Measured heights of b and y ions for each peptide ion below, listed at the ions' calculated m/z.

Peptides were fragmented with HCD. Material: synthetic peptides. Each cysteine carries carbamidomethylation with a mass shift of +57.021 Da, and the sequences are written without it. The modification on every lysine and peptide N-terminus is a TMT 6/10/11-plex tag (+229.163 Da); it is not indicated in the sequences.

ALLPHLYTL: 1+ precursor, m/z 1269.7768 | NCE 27
301.2073:4 [b1]
414.2914:20 [b2]
527.3754:100 [b3]
624.4282:4 [b4]
646.3559:4 [y5]
743.4086:67 [y6]
761.4871:36 [b5]
856.4927:10 [y7]
874.5712:52 [b6]
969.5768:6 [y8]
1037.6345:40 [b7]
1138.6823:17 [b8]

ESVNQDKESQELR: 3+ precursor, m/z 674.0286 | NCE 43
175.1190:100 [y1]
288.2030:77 [y2]
359.2128:59 [b1]
381.1931:1 [y6++]
417.2456:7 [y3]
446.2448:81 [b2]
545.3042:32 [y4]
559.8220:4 [y7++]
630.3535:4 [b7++]
632.3362:28 [y5]
659.3562:21 [b4]
681.3647:3 [y9++]
694.8748:4 [b8++]
738.3907:3 [b9++]
761.3788:9 [y6]
787.4147:9 [b5]
831.4365:5 [y12++]
902.4417:28 [b6]
1118.6367:3 [y7]

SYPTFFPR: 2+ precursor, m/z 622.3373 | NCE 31
175.1190:3 [y1]
317.2022:40 [b1]
419.2401:22 [y3]
480.2656:51 [b2]
566.3085:5 [y4]
667.3562:6 [y5]
678.3660:55 [b4]
764.4090:79 [y6]
825.4344:100 [b5]
927.4723:44 [y7]

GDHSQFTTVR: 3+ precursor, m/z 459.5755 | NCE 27
175.1190:28 [y1]
270.1424:72 [b3++]
312.1792:3 [y5++]
313.6584:43 [b4++]
375.2350:18 [y3]
377.6877:59 [b5++]
402.2186:36 [b2]
419.7245:8 [y7++]
451.2219:26 [b6++]
476.2827:62 [y4]
501.7458:5 [b7++]
539.2775:51 [b3]
623.3511:100 [y5]
626.3096:19 [b4]
751.4097:38 [y6]
754.3681:4 [b5]
838.4418:24 [y7]

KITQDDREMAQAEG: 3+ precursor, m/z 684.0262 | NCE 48
205.0819:9 [y2]
276.1190:3 [y3]
294.2177:67 [b1++]
350.7597:36 [b2++]
401.2836:26 [b3++]
465.3128:23 [b4++]
522.8263:86 [b5++]
580.3398:100 [b6++]
587.4281:45 [b1]
658.3903:11 [b7++]
700.5121:8 [b2]
722.9116:8 [b8++]
788.4319:9 [b9++]
801.5599:6 [b3]
823.9504:3 [b10++]
891.3989:23 [y8]
929.6184:5 [b4]
1006.4258:20 [y9]
1044.6454:12 [b5]
1159.6724:11 [b6]

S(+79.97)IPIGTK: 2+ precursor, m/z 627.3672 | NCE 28
372.7445:3 [y5++]
376.2757:9 [y1]
397.1686:33 [b1]
477.3234:3 [y2]
510.2526:9 [b2]
534.3448:16 [y3]
647.4290:3 [y4]
720.3895:6 [b4]
744.4817:100 [y5]
777.4109:1 [b5]
857.5658:21 [y6]

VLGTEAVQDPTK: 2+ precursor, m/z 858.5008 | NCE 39
329.2386:40 [b1]
376.2757:25 [y1]
442.3227:17 [b2]
477.3234:6 [y2]
499.3441:8 [b3]
574.3762:100 [y3]
600.3918:8 [b4]
689.4031:5 [y4]
729.4344:21 [b5]
800.4716:21 [b6]
817.4617:6 [y5]
899.5400:10 [b7]
987.5672:3 [y7]
1027.5985:6 [b8]
1142.6255:24 [b9]

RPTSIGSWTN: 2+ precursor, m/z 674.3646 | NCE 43
133.0608:100 [y1]
234.1084:65 [y2]
386.2713:77 [b1]
392.7476:13 [b5++]
421.2583:37 [b6++]
464.7743:73 [b7++]
557.8140:23 [b8++]
608.3378:5 [b9++]
671.4038:13 [b4]
784.4879:10 [b5]
841.5093:25 [b6]
928.5413:64 [b7]
1114.6206:4 [b8]

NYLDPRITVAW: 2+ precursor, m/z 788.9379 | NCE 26
344.2131:1 [b1]
507.2765:1 [b2]
686.8929:2 [b10++]
735.3875:100 [b4]
842.4883:100 [y7]

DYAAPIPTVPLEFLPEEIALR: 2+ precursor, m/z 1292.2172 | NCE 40
175.1190:11 [y1]
288.2030:2 [y2]
345.1971:43 [b1]
359.2401:4 [y3]
472.3242:13 [y4]
508.2605:51 [b2]
579.2976:94 [b3]
601.3668:13 [y5]
650.3347:100 [b4]
747.3875:30 [b5]
827.4622:20 [y7]
860.4716:32 [b6]
940.5462:7 [y8]
1058.5720:5 [b8]
1087.6146:18 [y9]
1157.6404:6 [b9]
1216.6572:4 [y10]
1329.7413:3 [y11]
1426.7941:47 [y12]
1525.8624:6 [y13]
1626.9102:4 [y14]
1723.9629:42 [y15]
1837.0470:3 [y16]
1934.0997:25 [y17]

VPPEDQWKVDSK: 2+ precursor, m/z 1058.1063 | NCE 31
329.2386:36 [b1]
376.2757:1 [y1]
426.2914:1 [b2]
463.3078:15 [y2]
578.3347:2 [y3]
652.3867:1 [b4]
674.9031:5 [y7++]
677.4031:2 [y4]
732.4166:2 [y8++]
767.4137:8 [b5]
826.9561:7 [b10++]
845.4642:3 [y10++]
893.9906:100 [y11++]
1034.6610:2 [y5]
1220.7404:2 [y6]
1348.7990:6 [y7]
1463.8258:1 [y8]
1652.9048:4 [b10]
1689.9213:2 [y10]
1786.9740:15 [y11]